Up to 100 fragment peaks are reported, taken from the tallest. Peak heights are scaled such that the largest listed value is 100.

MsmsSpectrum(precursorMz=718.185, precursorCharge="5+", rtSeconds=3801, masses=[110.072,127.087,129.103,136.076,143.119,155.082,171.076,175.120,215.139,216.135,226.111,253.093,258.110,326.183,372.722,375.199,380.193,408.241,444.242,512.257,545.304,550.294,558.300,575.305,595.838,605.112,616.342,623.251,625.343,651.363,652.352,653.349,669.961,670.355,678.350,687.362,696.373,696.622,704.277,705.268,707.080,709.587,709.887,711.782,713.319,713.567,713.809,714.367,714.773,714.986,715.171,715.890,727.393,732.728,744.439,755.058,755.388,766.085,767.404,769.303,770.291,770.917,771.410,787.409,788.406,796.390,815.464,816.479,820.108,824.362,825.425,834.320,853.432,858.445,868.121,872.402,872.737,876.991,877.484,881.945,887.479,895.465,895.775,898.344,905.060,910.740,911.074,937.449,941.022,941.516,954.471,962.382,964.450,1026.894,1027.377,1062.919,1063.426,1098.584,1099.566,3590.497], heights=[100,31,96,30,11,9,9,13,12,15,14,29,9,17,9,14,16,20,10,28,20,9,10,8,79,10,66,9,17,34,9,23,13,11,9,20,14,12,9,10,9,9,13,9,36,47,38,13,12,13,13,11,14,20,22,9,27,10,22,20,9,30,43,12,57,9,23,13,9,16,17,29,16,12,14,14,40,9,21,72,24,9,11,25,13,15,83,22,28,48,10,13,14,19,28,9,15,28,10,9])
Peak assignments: 375.199 [y3] | 512.257 [y4] | 625.343 [y5] | 788.406 [y6] | 887.479 [y7] | 444.242 [y7²⁺] | 652.352 [y16³⁺] | 1098.584 [y19²⁺] | 732.728 [y19³⁺] | 380.193 [b3] | 964.450 [b8] | 696.373 [b12²⁺] | 787.409 [b21³⁺] | 129.103 [y1-H2O] | 687.362 [b12-H2O²⁺] | 215.139 [a2] | 714.773 [precursor-NH3⁵⁺] | 110.072 [imm(H)] | 136.076 [imm(Y)]
Call: ELHLNNNELSKVPSGLGEHKYIQVVYLHNNK, probability 0.90
Formula: C160H252N46O48; Calculated monoisotopic mass: 3585.8692 Da; Explained intensity: 25%; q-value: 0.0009; Observed mass: 3585.889 Da; Order taken from the database: E1-H3, L4-E8, L9-V12, P13-G15, L16-Y21, I22-V24, N29-K31

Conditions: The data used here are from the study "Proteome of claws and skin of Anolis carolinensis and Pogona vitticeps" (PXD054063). Species in the dataset: Anolis carolinensis and Pogona vitticeps. The sample: material: back skin. Digestion: trypsin. Instrument = Orbitrap Exploris 480; fragmentation = HCD.